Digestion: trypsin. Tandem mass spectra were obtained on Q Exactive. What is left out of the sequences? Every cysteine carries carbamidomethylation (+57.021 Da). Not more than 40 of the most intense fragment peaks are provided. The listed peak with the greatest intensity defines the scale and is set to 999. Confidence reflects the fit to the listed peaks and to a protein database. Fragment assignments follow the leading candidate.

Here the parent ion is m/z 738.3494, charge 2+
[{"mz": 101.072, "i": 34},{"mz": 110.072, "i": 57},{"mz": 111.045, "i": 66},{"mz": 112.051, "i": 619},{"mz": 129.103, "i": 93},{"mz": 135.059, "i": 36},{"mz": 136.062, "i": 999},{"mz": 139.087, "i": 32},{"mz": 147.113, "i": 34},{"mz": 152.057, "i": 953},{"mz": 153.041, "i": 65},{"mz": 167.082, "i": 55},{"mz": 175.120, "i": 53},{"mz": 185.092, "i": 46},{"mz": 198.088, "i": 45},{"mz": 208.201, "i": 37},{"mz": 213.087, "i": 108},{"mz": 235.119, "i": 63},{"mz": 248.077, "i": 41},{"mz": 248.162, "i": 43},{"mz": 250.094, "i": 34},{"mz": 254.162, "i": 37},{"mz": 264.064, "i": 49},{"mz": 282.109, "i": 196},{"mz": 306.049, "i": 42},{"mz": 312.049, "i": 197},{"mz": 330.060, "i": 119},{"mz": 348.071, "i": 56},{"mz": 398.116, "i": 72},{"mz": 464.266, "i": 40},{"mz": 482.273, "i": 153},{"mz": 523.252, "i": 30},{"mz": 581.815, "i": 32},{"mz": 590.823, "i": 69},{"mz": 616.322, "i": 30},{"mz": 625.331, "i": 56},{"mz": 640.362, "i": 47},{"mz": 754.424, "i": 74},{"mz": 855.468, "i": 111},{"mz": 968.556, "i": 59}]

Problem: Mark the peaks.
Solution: y1 +K = 147.113 | y2 +T = 248.162 | y4 +PH = 482.273 | y7 +GSK = 754.424 | y8 +T = 855.468 | y9 +I = 968.556 | y11(2+) +PD = 590.823 | y1-H2O = 129.103 | y4-H2O = 464.266 | y11-H2O(2+) = 581.815 | y12-H3PO4(2+) = 625.331 | b3-H3PO4 = 198.088 | b6-H3PO4 = 523.252 | a2 = 101.072 | imm H = 110.072

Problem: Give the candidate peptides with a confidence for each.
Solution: AGS[+79.9663]PDITGSKPHTK
Estimated probability: 99%

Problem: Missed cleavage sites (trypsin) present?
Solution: The peptide contains none.

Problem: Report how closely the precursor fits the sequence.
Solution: Computed m/z 738.3481, giving +1.7 ppm error.

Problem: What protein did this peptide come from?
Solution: Ubiquitin carboxyl-terminal hydrolase (NCU08579, Q7S020), residues 559 to 572.

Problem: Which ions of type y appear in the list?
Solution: y1, y2, y4, y7, y8, y9 and y11.